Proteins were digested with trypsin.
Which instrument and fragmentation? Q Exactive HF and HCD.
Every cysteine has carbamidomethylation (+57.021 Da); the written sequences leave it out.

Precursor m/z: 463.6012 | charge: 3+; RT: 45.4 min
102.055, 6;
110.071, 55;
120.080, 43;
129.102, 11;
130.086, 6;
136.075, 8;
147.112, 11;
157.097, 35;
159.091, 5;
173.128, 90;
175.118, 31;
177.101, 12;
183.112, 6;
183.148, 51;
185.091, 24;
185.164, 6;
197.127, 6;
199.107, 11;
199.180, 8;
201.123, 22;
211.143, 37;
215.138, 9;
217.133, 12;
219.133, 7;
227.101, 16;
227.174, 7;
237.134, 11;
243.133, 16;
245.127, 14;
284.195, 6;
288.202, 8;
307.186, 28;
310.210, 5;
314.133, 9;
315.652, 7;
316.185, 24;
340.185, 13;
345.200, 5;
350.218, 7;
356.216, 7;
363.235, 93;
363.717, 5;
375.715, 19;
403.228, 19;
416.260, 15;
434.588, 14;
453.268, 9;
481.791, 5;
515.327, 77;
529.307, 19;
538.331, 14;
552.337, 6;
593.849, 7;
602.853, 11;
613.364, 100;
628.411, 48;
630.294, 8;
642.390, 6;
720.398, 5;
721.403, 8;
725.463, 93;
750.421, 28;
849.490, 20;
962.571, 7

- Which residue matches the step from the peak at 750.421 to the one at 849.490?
  A difference of 99.069 is observed; it matches valine (V), residue mass 99.068.

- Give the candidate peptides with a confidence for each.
  SPELIVHPLLDR, confident

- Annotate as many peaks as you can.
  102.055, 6 imm(E);
110.071, 55 imm(H);
120.080, 43 unassigned;
129.102, 11 unassigned;
130.086, 6 unassigned;
136.075, 8 unassigned;
147.112, 11 unassigned;
157.097, 35 a2;
159.091, 5 unassigned;
173.128, 90 unassigned;
175.118, 31 y1;
177.101, 12 unassigned;
183.112, 6 unassigned;
183.148, 51 unassigned;
185.091, 24 b2;
185.164, 6 unassigned;
197.127, 6 unassigned;
199.107, 11 unassigned;
199.180, 8 unassigned;
201.123, 22 unassigned;
211.143, 37 unassigned;
215.138, 9 unassigned;
217.133, 12 unassigned;
219.133, 7 unassigned;
227.101, 16 unassigned;
227.174, 7 unassigned;
237.134, 11 unassigned;
243.133, 16 unassigned;
245.127, 14 unassigned;
284.195, 6 unassigned;
288.202, 8 unassigned;
307.186, 28 y5^2;
310.210, 5 unassigned;
314.133, 9 b3;
315.652, 7 unassigned;
316.185, 24 unassigned;
340.185, 13 internal PEL;
345.200, 5 unassigned;
350.218, 7 internal IVH;
356.216, 7 internal ELI;
363.235, 93 unassigned;
363.717, 5 unassigned;
375.715, 19 y6^2;
403.228, 19 y3;
416.260, 15 unassigned;
434.588, 14 y11^3;
453.268, 9 internal PELI;
481.791, 5 y8^2;
515.327, 77 unassigned;
529.307, 19 unassigned;
538.331, 14 y9^2;
552.337, 6 internal PELIV;
593.849, 7 y10-18^2;
602.853, 11 y10^2;
613.364, 100 y5;
628.411, 48 unassigned;
630.294, 8 unassigned;
642.390, 6 unassigned;
720.398, 5 unassigned;
721.403, 8 unassigned;
725.463, 93 unassigned;
750.421, 28 y6;
849.490, 20 y7;
962.571, 7 y8